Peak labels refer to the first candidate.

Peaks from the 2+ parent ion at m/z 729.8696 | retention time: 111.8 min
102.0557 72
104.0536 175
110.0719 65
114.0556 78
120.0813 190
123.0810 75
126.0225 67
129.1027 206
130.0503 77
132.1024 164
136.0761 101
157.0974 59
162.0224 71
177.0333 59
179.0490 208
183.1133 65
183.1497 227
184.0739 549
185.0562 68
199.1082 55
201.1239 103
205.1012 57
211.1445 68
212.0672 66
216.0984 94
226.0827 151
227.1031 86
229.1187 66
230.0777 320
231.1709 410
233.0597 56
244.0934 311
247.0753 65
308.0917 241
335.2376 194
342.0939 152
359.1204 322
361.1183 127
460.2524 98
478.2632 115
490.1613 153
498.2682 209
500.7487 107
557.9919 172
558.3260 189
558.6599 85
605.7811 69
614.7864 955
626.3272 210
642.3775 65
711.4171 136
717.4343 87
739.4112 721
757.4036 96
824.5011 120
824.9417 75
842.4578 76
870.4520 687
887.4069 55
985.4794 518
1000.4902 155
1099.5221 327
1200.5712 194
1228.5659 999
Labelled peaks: 132.1024 y1 +L, 231.1709 y2 +V, 114.0556 b1 +[+42.0106]-A, 498.2682 b4 +DLR, 626.3272 b5 +Q, 739.4112 b6 +L, 870.4520 b7 +M, 985.4794 b8 +D, 1099.5221 b9 +N, 1228.5659 b10 +E, 614.7864 b10++, 605.7811 b10-H2O++, 711.4171 a6, 842.4578 a7, 1200.5712 a10, 201.1239 internal DL-CO, 216.0984 internal NE-CO, 226.0827 internal NE-H2O, 229.1187 internal DL, 230.0777 internal DN, 244.0934 internal NE, 247.0753 internal MD, 359.1204 internal DNE, 361.1183 internal MDN, 490.1613 internal MDNE, 102.0557 imm(E), 104.0536 imm(M)
Assignment: [+42.0106]-ADLRQLMDNEVL - high, 99%
Modifications: acetylation on the N-terminus; Molecular formula: C61H103N17O22S; Monoisotopic mass: 1457.7184 Da; Bonds covered: 9 of 11; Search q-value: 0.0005; From protein: Microsomal glutathione S-transferase 1 (Mgst1, Q91VS7); Position in protein: 2-13; Species: Mus musculus; Neutral mass: 1457.725 Da; Residues the ladder does not order: D2-R4

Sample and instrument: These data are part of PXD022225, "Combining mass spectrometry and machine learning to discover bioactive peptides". Species: Mus musculus. Recorded for this sample: material: liver; strain: C57BL/KS; genotype: Lepr db/+; health: lean control; time: age 15 weeks. The spectra come from peptides that were not subjected to protease digestion. Fragmentation mode: HCD.